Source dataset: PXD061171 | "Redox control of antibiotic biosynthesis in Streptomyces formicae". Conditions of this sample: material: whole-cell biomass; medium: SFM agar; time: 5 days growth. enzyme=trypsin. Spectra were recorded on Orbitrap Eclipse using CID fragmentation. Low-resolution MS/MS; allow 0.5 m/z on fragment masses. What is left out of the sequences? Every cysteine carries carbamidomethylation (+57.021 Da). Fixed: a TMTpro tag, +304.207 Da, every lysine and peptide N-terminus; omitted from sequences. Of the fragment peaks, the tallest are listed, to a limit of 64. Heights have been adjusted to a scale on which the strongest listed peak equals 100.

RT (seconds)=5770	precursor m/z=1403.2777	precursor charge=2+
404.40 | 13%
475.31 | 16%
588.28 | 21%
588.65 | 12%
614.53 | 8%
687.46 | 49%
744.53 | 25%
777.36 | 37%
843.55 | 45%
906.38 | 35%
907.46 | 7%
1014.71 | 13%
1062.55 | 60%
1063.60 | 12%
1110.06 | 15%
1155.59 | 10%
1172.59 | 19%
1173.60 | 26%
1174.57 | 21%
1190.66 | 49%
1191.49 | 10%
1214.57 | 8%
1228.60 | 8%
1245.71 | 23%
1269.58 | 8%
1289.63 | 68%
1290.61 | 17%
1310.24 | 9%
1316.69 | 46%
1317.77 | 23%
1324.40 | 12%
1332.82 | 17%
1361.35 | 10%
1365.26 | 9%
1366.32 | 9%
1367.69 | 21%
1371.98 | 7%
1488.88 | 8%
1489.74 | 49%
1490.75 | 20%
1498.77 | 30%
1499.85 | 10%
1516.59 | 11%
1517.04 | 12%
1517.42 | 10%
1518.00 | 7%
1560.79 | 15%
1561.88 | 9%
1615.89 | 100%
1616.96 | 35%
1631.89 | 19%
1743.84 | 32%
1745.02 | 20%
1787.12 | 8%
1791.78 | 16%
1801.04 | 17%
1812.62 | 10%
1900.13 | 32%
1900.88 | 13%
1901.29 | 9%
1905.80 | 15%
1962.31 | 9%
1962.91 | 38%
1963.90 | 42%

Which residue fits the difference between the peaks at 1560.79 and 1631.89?
Subtraction gives 71.10, which matches the residue mass of alanine (A) (71.04).

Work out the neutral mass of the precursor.
Take the m/z, subtract 1.00728, multiply what remains by 2, and you get 2804.541 Da.

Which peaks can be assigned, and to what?
614.53: y2 +YK | 777.36: y3 +Y | 906.38: y4 +E | 1062.55: y6 +GV | 1190.66: y7 +Q | 1289.63: y8 +V | 1489.74: y10 +SL | 1560.79: y11 +A | 1631.89: y12 +A | 1791.78: y13 +C | 1905.80: y14 +N | 1962.91: y15 +G | 1110.06: y18++ +VGV | 404.40: b1 +V | 475.31: b2 +A | 588.28: b3 +I | 687.46: b4 +V | 744.53: b5 +G | 843.55: b6 +V | 1014.71: b8 +GN | 1174.57: b9 +C | 1245.71: b10 +A | 1316.69: b11 +A | 1615.89: b14 +SLV | 1743.84: b15 +Q | 1801.04: b16 +G | 1900.13: b17 +V | 1172.59: y7-H2O | 1173.60: y7-NH3 | 1228.60: b10-NH3 | 1498.77: b13-H2O | 907.46: y4 isotope | 1063.60: y6 isotope | 1191.49: y7 isotope | 1290.61: y8 isotope | 1317.77: b11 isotope | 1490.75: y10 isotope | 1499.85: b13-H2O isotope | 1561.88: y11 isotope | 1616.96: b14 isotope | 1745.02: b15 isotope | 1963.90: y15 isotope

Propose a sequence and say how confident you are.
* VAIVGVGNCAASLVQGVEYYK (0.99)

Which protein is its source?
Inositol-3-phosphate synthase (J4032_36500, A0ABY3WU94), residues 6 to 26 (other genes whose proteins hold it: 1).